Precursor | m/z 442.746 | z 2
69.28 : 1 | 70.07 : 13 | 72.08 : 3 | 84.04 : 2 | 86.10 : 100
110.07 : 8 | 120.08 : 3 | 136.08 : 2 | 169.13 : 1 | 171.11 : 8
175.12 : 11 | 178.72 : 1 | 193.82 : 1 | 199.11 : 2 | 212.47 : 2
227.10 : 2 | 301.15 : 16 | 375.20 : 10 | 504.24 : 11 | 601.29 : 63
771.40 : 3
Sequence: LGIPEAER - 99%
Formula: C38H65N11O13
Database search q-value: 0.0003
Neutral mass: 883.477 Da
Fragment matches: 70.07 imm P, 84.04 imm E-H2O, 86.10 imm L/I, 171.11 b2, 175.12 y1, 199.11 internal PE-CO, 227.10 internal PE, 301.15 y5^2, 375.20 y3, 504.24 y4, 601.29 y5, 771.40 y7

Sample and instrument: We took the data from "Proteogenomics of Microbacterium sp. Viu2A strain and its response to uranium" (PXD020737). Origin (species): Microbacterium sp. Recorded for this sample: strain: Viu2A. enzyme=trypsin. Spectra from Q Exactive HF.